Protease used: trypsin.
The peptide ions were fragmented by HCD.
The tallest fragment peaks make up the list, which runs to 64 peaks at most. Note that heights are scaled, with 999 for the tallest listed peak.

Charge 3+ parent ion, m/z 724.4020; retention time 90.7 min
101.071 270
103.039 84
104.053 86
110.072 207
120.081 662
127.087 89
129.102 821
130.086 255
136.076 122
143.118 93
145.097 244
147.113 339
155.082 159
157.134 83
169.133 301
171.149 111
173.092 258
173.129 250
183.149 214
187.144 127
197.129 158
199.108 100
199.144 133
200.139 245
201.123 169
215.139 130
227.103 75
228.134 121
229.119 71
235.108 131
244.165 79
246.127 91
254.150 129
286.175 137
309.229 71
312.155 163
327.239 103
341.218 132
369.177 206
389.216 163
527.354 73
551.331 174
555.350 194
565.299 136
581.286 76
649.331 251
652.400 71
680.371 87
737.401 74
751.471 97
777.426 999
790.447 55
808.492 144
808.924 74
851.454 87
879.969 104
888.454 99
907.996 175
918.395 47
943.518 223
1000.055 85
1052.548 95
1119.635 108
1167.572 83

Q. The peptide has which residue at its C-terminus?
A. Lysine (K)

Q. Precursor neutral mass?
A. Using (m/z − 1.00728) × 3, the mass is 2170.184 Da.

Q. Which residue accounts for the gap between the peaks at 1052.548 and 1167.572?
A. Subtraction gives 115.024, which matches the residue mass of aspartate (D) (115.027).

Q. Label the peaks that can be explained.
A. Imm-Q (101.071) | Imm-F (120.081) | y1-H2O (129.102) | y1-NH3 (130.086) | y1 (147.113) | int PVG (254.150) | b3-H2O (309.229) | int PVD (312.155) | b3 (327.239) | int GPVD (369.177) | y6^2+ (389.216) | a5 (527.354) | y4 (551.331) | b5 (555.350) | int PVGPVD (565.299) | b6 (652.400) | y5 (680.371) | b14-H2O^2+ (737.401) | b7 (751.471) | y6 (777.426) | b8 (808.492) | y14^2+ (808.924) | y7-NH3 (888.454) | y8 (1052.548) | b11 (1119.635) | y9 (1167.572)

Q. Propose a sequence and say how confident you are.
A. KVVVEPVGPVDFQPETFRK
ID confidence: almost certain

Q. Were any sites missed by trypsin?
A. 2 (after K1 and R18).

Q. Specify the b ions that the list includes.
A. b3, b5, b6, b7, b8 and b11.

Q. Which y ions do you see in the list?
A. y1, y4, y5, y6, y8, y9 and y14.

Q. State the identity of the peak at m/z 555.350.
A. m/z 555.350 is identified as b5, representing the first 5 residues (KVVVE), charge 1+.